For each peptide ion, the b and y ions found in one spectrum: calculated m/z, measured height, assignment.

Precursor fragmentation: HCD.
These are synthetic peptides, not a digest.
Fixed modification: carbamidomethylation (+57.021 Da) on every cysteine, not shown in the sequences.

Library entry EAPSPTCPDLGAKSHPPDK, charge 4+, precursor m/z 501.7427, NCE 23
147.113 2 y1+
201.087 10 b2+
228.626 9 y4++
350.529 8 y10+++
385.172 2 b4+
421.223 28 y12+++
456.245 10 y4+
468.749 16 y9++
474.566 9 y13+++
508.249 4 y14+++
525.291 16 y10++
540.600 100 y15+++
549.259 1 b16+++
569.610 22 y16+++
582.804 6 y11++
601.961 66 y17+++
631.330 53 y12++
711.346 11 y13++
743.303 4 b7+
761.870 2 y14++
810.396 15 y15++
853.912 5 y16++

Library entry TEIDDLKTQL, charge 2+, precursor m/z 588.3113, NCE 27
132.102 16 y1+
231.098 100 b2+
260.160 4 y2+
344.182 7 b3+
361.208 6 y3+
489.303 14 y4+
602.387 11 y5+
717.414 15 y6+
815.415 11 b7+
832.441 51 y7+
945.525 66 y8+

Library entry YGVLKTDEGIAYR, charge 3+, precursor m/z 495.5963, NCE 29
175.119 5 y1+
205.113 2 y3++
221.092 22 b2+
261.655 2 y4++
290.166 1 y5++
320.160 7 b3+
338.182 9 y2+
389.211 2 b7++
409.219 48 y3+
433.245 2 b4+
453.732 1 b8++
482.243 1 b9++
522.303 6 y4+
526.772 26 y9++
561.340 1 b5+
574.303 6 b11++
579.325 19 y5+
583.314 33 y10++
632.848 20 y11++
661.359 100 y12++
708.367 7 y6+
777.414 2 b7+
823.394 7 y7+
906.457 4 b8+
924.442 25 y8+
963.478 12 b9+
1052.537 6 y9+
1076.562 1 b10+
1147.599 1 b11+
1165.621 1 y10+